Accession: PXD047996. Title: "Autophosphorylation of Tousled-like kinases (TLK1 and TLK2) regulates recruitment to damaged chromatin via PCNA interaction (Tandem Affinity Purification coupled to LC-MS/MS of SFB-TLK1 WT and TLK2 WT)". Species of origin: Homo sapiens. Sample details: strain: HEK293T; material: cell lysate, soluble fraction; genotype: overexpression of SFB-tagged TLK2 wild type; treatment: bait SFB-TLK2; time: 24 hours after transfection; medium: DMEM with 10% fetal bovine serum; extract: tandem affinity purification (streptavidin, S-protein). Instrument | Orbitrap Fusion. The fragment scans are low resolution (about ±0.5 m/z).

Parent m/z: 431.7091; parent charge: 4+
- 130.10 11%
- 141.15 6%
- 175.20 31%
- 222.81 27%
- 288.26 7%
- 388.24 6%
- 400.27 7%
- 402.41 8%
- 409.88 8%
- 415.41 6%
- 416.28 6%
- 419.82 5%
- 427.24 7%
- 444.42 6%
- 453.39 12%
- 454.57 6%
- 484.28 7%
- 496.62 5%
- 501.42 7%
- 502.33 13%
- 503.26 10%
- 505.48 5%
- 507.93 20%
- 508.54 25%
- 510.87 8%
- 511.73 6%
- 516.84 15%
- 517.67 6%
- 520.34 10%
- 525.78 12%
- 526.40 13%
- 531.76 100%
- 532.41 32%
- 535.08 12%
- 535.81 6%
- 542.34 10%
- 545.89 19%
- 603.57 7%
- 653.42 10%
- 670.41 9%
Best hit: EEQGGGRGVT(ph)GAEKLR
Confidence: confident
Modified residues: phosphorylation on T10
Elemental formula: C66H115N24O28P
Calculated monoisotopic mass: 1722.8050 Da
Precursor error: +1.3 ppm
Explained intensity: 28%
Bonds covered: 6 of 15
Measured neutral mass: 1722.807 Da
Order not shown by the fragments: E2-G4, G5-T10, G11-E13
Assignments: 532.41 [y15^3] | 175.20 [y1] | 222.81 [b4^2] | 545.89 [b11-H2O^2] | 526.40 [b10^2] | 535.08 [y10-H3PO4^2] | 288.26 [y2] | 416.28 [y3]